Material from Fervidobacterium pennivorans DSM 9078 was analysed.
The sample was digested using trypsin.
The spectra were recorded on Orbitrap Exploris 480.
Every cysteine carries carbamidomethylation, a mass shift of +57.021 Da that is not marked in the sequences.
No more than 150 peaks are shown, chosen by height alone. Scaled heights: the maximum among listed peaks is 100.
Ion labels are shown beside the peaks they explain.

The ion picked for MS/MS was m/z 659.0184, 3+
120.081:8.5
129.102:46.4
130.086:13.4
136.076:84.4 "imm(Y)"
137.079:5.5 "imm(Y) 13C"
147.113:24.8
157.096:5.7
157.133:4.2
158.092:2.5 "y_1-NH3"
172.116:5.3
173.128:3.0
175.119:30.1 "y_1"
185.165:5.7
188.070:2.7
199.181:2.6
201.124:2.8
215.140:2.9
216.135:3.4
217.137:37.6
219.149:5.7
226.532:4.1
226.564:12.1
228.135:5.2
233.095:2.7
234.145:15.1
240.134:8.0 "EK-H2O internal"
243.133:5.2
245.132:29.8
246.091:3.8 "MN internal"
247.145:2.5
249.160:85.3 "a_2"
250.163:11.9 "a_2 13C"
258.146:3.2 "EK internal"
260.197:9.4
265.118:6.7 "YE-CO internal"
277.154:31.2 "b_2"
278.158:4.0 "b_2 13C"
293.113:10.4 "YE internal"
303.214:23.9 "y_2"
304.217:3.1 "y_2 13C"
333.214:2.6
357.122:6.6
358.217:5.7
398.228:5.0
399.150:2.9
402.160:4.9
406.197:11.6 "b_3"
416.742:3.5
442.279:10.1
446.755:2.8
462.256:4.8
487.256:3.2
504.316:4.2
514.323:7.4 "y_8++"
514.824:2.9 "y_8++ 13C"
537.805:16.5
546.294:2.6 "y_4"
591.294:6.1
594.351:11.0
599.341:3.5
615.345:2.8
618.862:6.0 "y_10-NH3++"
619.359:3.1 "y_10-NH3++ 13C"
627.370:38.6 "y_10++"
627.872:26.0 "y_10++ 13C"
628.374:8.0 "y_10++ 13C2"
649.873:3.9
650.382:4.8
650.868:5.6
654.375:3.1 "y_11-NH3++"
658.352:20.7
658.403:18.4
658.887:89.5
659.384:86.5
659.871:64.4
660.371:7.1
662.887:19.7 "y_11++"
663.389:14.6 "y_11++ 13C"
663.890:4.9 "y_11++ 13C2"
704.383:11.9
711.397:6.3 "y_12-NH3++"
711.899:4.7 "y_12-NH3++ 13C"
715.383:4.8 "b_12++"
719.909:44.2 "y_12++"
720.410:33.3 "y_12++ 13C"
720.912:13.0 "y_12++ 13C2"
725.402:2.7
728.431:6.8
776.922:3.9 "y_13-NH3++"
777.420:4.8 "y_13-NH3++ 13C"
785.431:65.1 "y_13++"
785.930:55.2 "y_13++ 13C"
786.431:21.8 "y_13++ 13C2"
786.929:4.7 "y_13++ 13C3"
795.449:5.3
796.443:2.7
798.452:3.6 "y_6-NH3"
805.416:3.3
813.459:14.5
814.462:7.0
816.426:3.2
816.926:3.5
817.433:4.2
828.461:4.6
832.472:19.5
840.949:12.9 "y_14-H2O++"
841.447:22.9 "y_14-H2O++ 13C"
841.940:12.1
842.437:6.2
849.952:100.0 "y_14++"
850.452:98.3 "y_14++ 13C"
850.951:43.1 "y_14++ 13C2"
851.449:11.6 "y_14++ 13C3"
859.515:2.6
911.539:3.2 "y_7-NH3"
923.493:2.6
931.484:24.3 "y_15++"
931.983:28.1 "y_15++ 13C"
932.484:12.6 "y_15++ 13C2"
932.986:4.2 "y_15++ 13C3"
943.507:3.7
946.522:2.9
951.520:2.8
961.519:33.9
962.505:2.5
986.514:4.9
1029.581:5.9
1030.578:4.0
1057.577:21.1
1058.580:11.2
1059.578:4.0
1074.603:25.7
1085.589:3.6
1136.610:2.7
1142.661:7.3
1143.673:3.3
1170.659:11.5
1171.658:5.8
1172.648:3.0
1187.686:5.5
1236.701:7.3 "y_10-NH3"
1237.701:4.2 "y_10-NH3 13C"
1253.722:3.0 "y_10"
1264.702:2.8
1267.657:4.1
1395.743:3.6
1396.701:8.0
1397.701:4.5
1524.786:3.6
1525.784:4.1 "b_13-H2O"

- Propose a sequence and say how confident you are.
  * LYEMNAPEVIIRNEKR: 0.99

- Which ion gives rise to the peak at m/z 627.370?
  The peak at m/z 627.370 is assigned to y_10++, which represents the last 10 residues (PEVIIRNEKR), charge 2+.

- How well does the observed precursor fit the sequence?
  The theoretical m/z is 659.0192, which gives an error of -1.2 ppm.

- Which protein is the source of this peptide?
  DNA-directed RNA polymerase subunit beta' (rpoC, H9UF08), residues 565 to 580.